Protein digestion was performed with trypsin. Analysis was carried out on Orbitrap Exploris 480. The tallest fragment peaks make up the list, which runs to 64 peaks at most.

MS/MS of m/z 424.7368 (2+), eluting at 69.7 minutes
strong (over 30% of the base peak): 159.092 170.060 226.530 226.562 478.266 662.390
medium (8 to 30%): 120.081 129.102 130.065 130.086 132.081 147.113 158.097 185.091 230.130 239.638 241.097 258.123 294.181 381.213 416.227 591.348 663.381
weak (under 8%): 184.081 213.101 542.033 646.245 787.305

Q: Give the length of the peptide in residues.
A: Peptide length = 7 residues.

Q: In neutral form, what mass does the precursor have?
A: It comes to 847.459 Da, via (m/z − 1.00728) × 2.

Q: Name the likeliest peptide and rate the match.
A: WALPSFK (0.99)

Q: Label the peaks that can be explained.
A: {"120.081": "Imm-F", "129.102": "y1-H2O", "130.086": "y1-NH3", "147.113": "y1", "159.092": "Imm-W", "185.091": "int. PS", "230.130": "a2", "239.638": "y4++", "258.123": "b2", "294.181": "y2", "381.213": "y3", "416.227": "precursor-NH3++", "478.266": "y4", "591.348": "y5", "662.390": "y6"}

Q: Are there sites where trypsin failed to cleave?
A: None.

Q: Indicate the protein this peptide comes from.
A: 5-methyltetrahydropteroyltriglutamate--homocysteine S-methyltransferase (DAEQUDRAFT_753808, A0A165U336, Daedalea quercina), residues 630 to 636 (other genes whose proteins hold it: 1).